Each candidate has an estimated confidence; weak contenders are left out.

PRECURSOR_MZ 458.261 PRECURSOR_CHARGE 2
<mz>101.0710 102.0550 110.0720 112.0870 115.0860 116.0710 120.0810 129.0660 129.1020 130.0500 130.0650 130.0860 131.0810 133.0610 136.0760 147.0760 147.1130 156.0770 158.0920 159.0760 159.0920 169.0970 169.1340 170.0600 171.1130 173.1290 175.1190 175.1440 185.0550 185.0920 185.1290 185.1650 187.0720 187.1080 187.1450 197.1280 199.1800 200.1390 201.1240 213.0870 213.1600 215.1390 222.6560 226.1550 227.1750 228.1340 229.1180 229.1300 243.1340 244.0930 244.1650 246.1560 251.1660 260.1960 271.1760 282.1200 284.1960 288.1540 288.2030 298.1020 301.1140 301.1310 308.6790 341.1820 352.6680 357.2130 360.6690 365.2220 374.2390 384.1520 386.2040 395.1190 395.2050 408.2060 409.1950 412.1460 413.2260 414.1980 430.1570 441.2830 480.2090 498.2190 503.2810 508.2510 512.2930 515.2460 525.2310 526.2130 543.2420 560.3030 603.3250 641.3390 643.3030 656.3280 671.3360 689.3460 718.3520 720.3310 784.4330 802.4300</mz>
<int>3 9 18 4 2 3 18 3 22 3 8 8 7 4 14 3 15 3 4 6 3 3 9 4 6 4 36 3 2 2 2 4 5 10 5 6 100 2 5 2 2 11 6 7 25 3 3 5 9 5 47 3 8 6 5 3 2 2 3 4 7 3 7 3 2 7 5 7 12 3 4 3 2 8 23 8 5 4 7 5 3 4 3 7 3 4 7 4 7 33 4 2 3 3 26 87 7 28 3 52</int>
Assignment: ILEGENLK
Confidence in the match: 99%
Modifications: none
Elemental formula: C40H70N10O14
Theoretical neutral mass: 914.5073 Da
Explained intensity: 49%
Backbone bonds with an ion: 7 of 7
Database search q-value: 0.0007
From protein: Protein translocase subunit SecA 1 (secA1, P9WGP5)
Location: 662-669
Protein's organism: Mycobacterium tuberculosis
Observed mass: 914.507 Da
Order taken from the database: none
Identified fragments: 147.1130 is y1+, 260.1960 is y2+, 374.2390 is y3+, 503.2810 is y4+, 560.3030 is y5+, 689.3460 is y6+, 802.4300 is y7+, 227.1750 is b2+, 656.3280 is b6+, 129.1020 is y1-H2O+, 130.0860 is y1-NH3+, 357.2130 is y3-NH3+, 671.3360 is y6-H2O+, 199.1800 is a2+, 159.0760 is internal-EG-CO, 187.0720 is internal-EG, 200.1390 is internal-NL-CO, 215.1390 is internal-LE-CO, 228.1340 is internal-NL, 243.1340 is internal-LE, 244.0930 is internal-EN, 301.1140 is internal-GEN, 414.1980 is internal-GENL, 430.1570 is internal-EGEN, 102.0550 is E immonium

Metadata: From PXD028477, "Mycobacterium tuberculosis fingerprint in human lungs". The study's record names Homo sapiens and Mycobacterium tuberculosis H37Rv. Experimental condition: material: exhaled breath condensate; extract: total protein, trypsin digest. Proteins were subjected to digestion with trypsin. Instrument used: Q Exactive HF-X.